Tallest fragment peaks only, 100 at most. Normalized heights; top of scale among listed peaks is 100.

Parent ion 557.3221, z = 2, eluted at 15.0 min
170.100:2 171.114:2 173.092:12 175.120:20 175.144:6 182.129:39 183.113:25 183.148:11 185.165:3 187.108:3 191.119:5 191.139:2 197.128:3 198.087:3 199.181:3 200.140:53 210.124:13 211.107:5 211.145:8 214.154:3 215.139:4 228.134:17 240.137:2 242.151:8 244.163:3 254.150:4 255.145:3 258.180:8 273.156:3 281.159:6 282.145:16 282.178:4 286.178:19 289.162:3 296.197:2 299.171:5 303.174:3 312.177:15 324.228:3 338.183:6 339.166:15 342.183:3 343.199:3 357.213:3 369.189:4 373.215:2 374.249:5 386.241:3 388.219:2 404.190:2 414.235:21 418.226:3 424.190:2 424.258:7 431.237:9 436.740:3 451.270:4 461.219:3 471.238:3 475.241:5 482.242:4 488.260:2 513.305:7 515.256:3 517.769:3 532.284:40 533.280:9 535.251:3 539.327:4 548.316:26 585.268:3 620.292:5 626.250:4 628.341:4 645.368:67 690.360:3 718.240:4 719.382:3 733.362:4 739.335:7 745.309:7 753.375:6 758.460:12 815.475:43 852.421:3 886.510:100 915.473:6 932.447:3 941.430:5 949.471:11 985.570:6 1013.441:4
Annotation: 886.510 = y9; 645.368 = y6; 200.140 = a2; 815.475 = y8; 532.284 = y5; 548.316 = precursor-H2O++; 175.120 = y1; 228.134 = b2; 282.145 = b3-NH3; 339.166 = b4-NH3; 210.124 = b2-H2O; 758.460 = y7; 431.237 = y4; 242.151 = int(AGI); 281.159 = b3-H2O; 338.183 = b4-H2O; 985.570 = y10; 299.171 = b3; 211.107 = b2-NH3; 451.270 = b5-H2O; 215.139 = int(IT); 628.341 = y6-NH3; 197.128 = int(IT-H2O); 303.174 = y3; 515.256 = y5-NH3; 343.199 = int(ITQ); 171.114 = int(VA)
Sequence: QVAGIITQGAR - 0.99
PTMs: none
Calculated monoisotopic mass: 1112.6302 Da
Mass error: -0.5 ppm
Cleavages seen: 9 of 10
Measured neutral mass: 1112.630 Da

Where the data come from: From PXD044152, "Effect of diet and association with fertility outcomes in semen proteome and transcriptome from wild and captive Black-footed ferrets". This one is from Mustela nigripes. Conditions of this sample: material: semen (pooled by diet group); method: C18 nanoLC 60 min, Orbitrap Exploris 480, data-dependent acquisition. The digesting enzyme was trypsin.